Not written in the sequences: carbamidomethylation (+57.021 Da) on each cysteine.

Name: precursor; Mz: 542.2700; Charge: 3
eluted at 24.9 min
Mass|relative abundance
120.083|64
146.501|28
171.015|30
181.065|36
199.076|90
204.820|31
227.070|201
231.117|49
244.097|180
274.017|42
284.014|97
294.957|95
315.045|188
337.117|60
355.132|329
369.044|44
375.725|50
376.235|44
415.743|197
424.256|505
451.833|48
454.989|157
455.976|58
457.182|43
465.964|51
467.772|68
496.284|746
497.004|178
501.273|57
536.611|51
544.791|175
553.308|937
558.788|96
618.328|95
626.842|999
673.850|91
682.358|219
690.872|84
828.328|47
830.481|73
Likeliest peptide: EDQFNGSPPRPQPR (0.99)
PTMs: none
Precursor mass error: +7.9 ppm
Matched intensity: 74%
Backbone bonds with an ion: 7 of 13
Measured neutral mass: 1623.788 Da
Order taken from the database: E1-D2, P9-R14
Labelled peaks: 120.083 (imm. F); 227.070 (b2-H2O+); 244.097 (internal-DQ); 355.132 (b3-H2O+); 375.725 (y6++); 415.743 (y7-NH3++); 424.256 (y7++); 467.772 (y8++); 496.284 (y9++); 544.791 (y10-NH3++); 553.308 (y10++); 618.328 (y11-NH3++); 626.842 (y11++); 682.358 (y12-NH3++); 690.872 (y12++); 830.481 (y7-NH3+)

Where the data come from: Sample from Homo sapiens. Enzyme used for proteolysis: trypsin. Fragmentation by HCD.